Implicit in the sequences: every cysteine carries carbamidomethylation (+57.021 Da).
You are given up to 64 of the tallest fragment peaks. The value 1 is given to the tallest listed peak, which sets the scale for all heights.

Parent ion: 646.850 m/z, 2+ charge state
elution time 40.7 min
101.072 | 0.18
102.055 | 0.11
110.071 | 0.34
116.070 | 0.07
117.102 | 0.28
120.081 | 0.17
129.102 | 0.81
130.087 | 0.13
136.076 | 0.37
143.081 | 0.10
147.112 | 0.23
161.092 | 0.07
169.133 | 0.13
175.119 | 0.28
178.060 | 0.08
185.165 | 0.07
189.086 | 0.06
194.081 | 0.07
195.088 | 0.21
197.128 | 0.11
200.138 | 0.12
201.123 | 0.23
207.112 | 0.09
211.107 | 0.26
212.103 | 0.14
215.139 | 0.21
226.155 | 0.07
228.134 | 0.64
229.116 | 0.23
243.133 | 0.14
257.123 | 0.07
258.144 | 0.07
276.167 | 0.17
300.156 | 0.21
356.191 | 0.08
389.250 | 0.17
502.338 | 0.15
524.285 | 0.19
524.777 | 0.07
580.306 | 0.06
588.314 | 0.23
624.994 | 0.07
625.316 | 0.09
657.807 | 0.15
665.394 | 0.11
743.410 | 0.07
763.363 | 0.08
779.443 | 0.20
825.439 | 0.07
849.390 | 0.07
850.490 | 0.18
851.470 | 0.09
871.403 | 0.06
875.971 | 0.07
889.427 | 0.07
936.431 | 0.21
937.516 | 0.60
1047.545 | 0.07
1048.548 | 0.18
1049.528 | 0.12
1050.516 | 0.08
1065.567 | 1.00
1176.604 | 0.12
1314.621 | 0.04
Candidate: VQQSANYLITR
Posterior probability: 99%
Modifications: none; Chemical formula: C56H93N17O18; Source protein: DNA replication licensing factor MCM4 (A0A7M7G9M3); Taxon: Nasonia vitripennis; Measured neutral mass: 1291.685 Da; Order taken from the database: V1-Q2
Marked peaks:
y9	1065.567
b2	228.134
y8	937.516
imm(Y)	136.076
y1	175.119
b2-NH3	211.107
y10-H2O(2+)	588.314
internal IT	215.139
y6	779.443
y9-H2O(2+)	524.285
imm(Q)	101.072
y9-NH3	1048.548
y7	850.490
y3	389.250
y2	276.167
y4	502.338
a2	200.138
y10-NH3	1176.604
internal IT-H2O	197.128
y5	665.394
b3	356.191
y9-NH3(2+)	524.777
y9-H2O	1047.545
internal QQ	257.123

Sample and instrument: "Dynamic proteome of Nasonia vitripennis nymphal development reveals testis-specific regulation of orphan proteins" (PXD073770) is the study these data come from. The sample analysed here came from Nasonia vitripennis. Proteins were cut into peptides with trypsin. Tandem mass spectra were obtained on Q Exactive HF.